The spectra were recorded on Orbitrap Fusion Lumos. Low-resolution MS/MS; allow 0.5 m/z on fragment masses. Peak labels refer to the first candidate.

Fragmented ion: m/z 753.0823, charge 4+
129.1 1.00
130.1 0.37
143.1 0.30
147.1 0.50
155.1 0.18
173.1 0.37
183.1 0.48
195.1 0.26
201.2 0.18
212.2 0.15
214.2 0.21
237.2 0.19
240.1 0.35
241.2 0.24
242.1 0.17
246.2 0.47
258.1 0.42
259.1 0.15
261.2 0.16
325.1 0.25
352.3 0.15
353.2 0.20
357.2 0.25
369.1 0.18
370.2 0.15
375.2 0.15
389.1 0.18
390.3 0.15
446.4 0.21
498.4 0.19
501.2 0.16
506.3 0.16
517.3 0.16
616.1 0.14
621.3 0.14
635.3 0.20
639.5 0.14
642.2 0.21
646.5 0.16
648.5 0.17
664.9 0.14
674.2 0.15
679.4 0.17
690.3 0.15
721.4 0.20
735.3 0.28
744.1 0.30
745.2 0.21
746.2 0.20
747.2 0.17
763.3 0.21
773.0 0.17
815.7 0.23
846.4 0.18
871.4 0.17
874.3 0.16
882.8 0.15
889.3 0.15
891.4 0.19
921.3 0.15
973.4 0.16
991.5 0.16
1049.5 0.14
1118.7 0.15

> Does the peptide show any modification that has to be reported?
Yes, it bears phosphorylation on S7.

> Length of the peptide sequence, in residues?
Residues: 25.

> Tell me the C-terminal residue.
Lysine, written K.

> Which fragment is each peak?
y1-18 129.1
y1 147.1
a2 173.1
b2-18 183.1
b2 201.2
b3-18 240.1
y2 246.2
b3 258.1
y3-18 357.2
y3 375.2
y7^2+ 446.4
y4 506.3
y5 635.3
y10^2+ 639.5
y6 763.3
b8-18 871.4
b8 889.3
y7 891.4
b10-98 991.5
y18^2+ 1118.7

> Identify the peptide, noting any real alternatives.
EAGIVHS(ph)DAEKEQEEEEQKQEMEVK
Certainty: secure

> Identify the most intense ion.
The signal at m/z 129.1 is annotated y1-18: the last residue (K), charge 1+ after loss of water.

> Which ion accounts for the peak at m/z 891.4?
m/z 891.4 is assigned as y7, that is, the last 7 residues (KQEMEVK), charge 1+.